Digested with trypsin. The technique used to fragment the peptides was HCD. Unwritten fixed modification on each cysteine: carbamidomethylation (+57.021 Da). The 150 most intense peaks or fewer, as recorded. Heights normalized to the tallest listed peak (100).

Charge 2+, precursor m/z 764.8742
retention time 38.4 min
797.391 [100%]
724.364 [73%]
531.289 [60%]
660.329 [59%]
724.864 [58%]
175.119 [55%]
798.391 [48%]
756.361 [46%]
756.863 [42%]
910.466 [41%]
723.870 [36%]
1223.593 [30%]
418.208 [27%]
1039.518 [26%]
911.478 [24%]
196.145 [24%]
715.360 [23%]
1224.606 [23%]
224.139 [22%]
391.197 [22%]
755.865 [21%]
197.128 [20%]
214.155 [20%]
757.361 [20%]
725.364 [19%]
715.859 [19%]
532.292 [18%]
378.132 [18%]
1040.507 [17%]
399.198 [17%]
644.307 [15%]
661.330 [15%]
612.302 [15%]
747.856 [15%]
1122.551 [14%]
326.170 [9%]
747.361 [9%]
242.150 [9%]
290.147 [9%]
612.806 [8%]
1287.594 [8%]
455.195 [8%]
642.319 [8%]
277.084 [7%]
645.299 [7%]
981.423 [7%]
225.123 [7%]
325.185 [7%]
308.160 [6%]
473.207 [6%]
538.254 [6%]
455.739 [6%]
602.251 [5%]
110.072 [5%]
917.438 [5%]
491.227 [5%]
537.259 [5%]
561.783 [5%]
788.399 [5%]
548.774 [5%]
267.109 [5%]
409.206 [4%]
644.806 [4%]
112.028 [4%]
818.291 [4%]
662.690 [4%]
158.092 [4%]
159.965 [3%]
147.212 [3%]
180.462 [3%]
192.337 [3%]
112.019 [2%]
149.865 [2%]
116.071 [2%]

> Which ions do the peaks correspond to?
797.391 (y6), 531.289 (y4), 660.329 (y5), 175.119 (y1), 798.391 (y6 M+1), 756.361 (precursor-NH3^2), 756.863 (precursor-NH3^2 M+1), 910.466 (y7), 418.208 (y3), 1039.518 (y8), 224.139 (b2-H2O), 755.865 (precursor-H2O^2), 214.155 (a2), 757.361 (precursor-NH3^2 M+2), 532.292 (y4 M+1), 378.132 (internal-TM(ox)E), 399.198 (y6^2), 644.307 (y10^2), 661.330 (y5 M+1), 612.302 (y10-CH4SO^2), 1122.551 (y9-CH4SO), 326.170 (b3-NH3), 242.150 (b2), 290.147 (y2), 612.806 (y10-CH4SO^2 M+1), 1287.594 (y10), 642.319 (y5-H2O), 277.084 (internal-M(ox)E), 981.423 (b8-NH3), 225.123 (b2-NH3), 325.185 (b3-H2O), 473.207 (b4-NH3), 455.739 (y7^2), 602.251 (b5-NH3), 110.072 (imm(H)), 491.227 (b8-NH3^2), 267.109 (internal-HE), 644.806 (y10^2 M+1), 158.092 (y1-NH3)

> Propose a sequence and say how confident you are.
{"QLTM(ox)ELHELQDR": 0.99}

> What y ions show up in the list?
y1, y2, y3, y4, y5, y6, y7, y8 and y10.

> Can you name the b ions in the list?
b2.